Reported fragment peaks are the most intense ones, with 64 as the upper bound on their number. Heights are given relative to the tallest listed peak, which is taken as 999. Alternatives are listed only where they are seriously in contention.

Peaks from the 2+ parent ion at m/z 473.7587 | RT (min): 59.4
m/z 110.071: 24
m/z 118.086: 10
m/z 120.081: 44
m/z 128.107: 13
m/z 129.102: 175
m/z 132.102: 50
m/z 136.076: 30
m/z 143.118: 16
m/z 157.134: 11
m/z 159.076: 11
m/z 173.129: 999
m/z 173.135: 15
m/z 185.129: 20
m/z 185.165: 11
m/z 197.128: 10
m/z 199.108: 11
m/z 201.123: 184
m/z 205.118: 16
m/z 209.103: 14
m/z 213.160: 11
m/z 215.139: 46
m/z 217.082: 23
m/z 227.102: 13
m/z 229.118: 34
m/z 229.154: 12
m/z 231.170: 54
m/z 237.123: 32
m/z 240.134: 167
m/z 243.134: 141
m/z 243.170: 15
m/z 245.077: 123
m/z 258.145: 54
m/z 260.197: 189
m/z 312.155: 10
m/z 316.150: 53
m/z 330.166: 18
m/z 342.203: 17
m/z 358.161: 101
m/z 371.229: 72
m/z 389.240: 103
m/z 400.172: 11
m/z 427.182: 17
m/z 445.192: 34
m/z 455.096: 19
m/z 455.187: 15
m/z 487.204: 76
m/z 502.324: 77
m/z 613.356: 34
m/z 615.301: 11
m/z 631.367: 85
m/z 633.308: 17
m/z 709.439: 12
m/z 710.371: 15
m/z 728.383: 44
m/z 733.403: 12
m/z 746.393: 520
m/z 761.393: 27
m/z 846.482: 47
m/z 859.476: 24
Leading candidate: SLDEIEKL
Estimated confidence: 99%
Chemical formula: C41H71N9O16 | Monoisotopic mass: 945.5019 Da | Error: +1.0 ppm | Share of listed intensity explained: 81% | Protein match: Carbamoyl-phosphate synthase [ammonia], mitochondrial (CPS1, P31327) | Protein's organism: Homo sapiens | Precursor neutral mass: 945.503 Da
Fragment annotation: a2 at 173.129 | y6 at 746.393 | y2 at 260.197 | b2 at 201.123 | int(EK-H2O) at 240.134 | int(EI) at 243.134 | int(DE) at 245.077 | y3 at 389.240 | int(LDE) at 358.161 | y5 at 631.367 | y4 at 502.324 | int(DEIE) at 487.204 | y3-H2O at 371.229 | int(EK) at 258.145 | b3 at 316.150 | y1 at 132.102 | int(EI-CO) at 215.139 | y6-H2O at 728.383 | y5-H2O at 613.356 | int(LD) at 229.118 | b4 at 445.192 | y7 at 859.476 | int(DE-CO) at 217.082 | b4-H2O at 427.182 | y2-NH3 at 243.170

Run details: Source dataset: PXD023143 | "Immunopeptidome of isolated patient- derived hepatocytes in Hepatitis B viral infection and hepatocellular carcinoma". The sample derives from Homo sapiens. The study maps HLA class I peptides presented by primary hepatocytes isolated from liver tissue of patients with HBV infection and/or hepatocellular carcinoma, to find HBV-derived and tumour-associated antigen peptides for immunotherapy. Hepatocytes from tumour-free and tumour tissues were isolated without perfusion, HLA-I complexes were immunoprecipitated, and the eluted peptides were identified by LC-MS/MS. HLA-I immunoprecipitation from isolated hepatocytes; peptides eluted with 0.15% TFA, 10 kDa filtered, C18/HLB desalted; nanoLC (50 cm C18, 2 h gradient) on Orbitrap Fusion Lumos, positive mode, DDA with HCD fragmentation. Sample details: extract: HLA-I bound peptides (immunoprecipitation). Measurement was carried out with no protease digestion. Fragmentation was carried out by HCD, with Orbitrap Fusion Lumos as the instrument.